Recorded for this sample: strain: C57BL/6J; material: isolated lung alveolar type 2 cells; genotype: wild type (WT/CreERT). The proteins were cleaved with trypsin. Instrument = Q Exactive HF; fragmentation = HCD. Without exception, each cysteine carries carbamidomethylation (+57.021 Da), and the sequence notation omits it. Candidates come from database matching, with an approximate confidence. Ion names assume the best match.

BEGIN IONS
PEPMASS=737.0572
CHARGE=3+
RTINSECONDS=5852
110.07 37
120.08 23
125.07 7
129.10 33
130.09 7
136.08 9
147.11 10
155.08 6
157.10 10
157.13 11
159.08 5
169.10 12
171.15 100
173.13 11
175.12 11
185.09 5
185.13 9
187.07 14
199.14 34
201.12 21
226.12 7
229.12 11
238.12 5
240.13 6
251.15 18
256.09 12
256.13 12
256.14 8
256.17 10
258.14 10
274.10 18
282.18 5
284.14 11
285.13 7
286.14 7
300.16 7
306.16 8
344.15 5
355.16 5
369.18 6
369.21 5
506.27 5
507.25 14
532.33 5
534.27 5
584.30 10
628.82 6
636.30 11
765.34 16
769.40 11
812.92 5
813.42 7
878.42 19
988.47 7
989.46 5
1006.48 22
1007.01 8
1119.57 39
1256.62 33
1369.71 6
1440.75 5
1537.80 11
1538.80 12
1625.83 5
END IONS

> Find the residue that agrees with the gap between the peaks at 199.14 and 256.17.
Here the gap is 57.03, a match for glycine (G) with its residue mass of 57.02.

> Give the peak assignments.
110.07: Imm-H
129.10: int(VG-CO)
157.10: int(VG)
157.13: int(AL-CO)
159.08: int(TG)
169.10: int(PA)
171.15: a2
173.13: int(SL-CO)
175.12: y1
185.09: int(SP)
185.13: int(AL)
187.07: int(GE)
199.14: b2
201.12: int(SL)
238.12: int(SPA-H2O)
251.15: int(LH)
256.09: int(GES-H2O)
256.13: int(SPA)
256.17: b3
274.10: int(GES)
282.18: int(PAL)
286.14: int(VGE)
369.21: int(LSPA)
507.25: y5
532.33: int(PALHL)
628.82: y11^2+
636.30: y6
765.34: y7
769.40: b8
812.92: y15^2+
813.42: y15^2+ 13C
878.42: y8
988.47: y9-H2O
989.46: y9-NH3
1006.48: y9
1119.57: y10
1256.62: y11
1369.71: y12
1440.75: y13
1537.80: y14
1538.80: y14 13C

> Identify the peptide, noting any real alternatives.
VVGESLSPALHLQLEESTGSR
Probability: 99%

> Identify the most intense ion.
Peak m/z 171.15 -> a2: the first 2 residues (VV), charge 1+, minus CO.

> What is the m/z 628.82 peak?
The ion y11^2+ gives the peak at m/z 628.82; it corresponds to the last 11 residues (HLQLEESTGSR), charge 2+.